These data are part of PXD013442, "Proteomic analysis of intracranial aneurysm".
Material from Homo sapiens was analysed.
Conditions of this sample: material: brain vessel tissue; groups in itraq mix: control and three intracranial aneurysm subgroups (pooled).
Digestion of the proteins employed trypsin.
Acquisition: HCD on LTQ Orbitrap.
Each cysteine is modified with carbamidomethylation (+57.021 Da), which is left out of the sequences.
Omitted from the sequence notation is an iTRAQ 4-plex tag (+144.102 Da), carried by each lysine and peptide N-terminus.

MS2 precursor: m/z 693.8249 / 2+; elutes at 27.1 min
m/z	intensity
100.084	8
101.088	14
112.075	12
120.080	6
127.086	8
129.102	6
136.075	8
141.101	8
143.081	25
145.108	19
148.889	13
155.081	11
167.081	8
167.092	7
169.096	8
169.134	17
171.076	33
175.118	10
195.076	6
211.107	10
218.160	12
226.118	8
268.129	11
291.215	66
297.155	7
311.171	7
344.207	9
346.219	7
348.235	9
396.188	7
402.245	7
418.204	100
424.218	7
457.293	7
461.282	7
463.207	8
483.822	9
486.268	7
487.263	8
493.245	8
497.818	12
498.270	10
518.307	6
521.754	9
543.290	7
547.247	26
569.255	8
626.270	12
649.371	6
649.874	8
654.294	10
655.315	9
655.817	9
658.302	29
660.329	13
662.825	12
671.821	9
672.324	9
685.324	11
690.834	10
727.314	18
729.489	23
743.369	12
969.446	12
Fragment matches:
175.12: y1 +R
463.21: y3 +QC
626.27: y4 +Y
727.31: y5 +T
969.45: y7 +EI
418.20: b3 +TGD
547.25: b4 +E
660.33: b5 +I
743.37: b6-H2O
218.16: a1
136.08: immonium Y
145.11: whole tag
ID: TGDEITYQCR, probability 0.99
PTMs: only the fixed ones
Formula: C54[13C]3H91N16[15N]O21S
Error: -1.1 ppm
Backbone bonds with an ion: 6 of 9
Species: Homo sapiens
Precursor neutral mass: 1385.635 Da